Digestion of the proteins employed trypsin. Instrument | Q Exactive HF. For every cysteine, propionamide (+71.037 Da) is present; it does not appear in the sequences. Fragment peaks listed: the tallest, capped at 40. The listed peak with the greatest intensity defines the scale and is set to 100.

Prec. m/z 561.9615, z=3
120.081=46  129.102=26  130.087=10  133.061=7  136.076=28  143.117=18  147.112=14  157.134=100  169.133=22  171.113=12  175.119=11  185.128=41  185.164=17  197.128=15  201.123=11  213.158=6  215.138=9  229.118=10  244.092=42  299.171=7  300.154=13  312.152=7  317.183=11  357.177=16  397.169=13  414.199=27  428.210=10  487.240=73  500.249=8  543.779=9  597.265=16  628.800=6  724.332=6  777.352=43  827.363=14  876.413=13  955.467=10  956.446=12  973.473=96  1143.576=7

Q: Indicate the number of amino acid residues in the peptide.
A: 15 residues long.

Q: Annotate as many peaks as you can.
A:
- y1+, 147.11
- y4+, 500.25
- y6+, 777.35
- y7+, 876.41
- y8+, 973.47
- y8++, 487.24
- y9++, 543.78
- y10+, 1143.58
- b2+, 185.13
- b3+, 300.15
- b4+, 428.21
- y1-H2O+, 129.10
- y1-NH3+, 130.09
- y5-NH3+, 597.27
- y8-H2O+, 955.47
- y8-NH3+, 956.45
- a2+, 157.13
- int(LG-CO), 143.12
- int(PV-CO), 169.13
- int(LG), 171.11
- int(PV), 197.13
- int(LD-CO), 201.12
- int(LD), 229.12
- int(DQ), 244.09
- int(QLG), 299.17
- int(LDQ), 357.18
- int(DQLG), 414.20
- immonium Y, 136.08

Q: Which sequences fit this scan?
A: ALDQLGIPVYNHTDK, confident

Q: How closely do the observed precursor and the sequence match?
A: Calculated m/z: 561.9615; error: -0.1 ppm.

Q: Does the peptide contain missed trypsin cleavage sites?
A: The peptide contains none.

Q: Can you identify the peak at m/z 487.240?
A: The identity of the m/z 487.240 peak is y8++: the last 8 residues (PVYNHTDK), charge 2+.

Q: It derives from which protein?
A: Glycine N-phenylacetyltransferase (O77512), residues 252 to 266 (other genes whose proteins hold it: 2).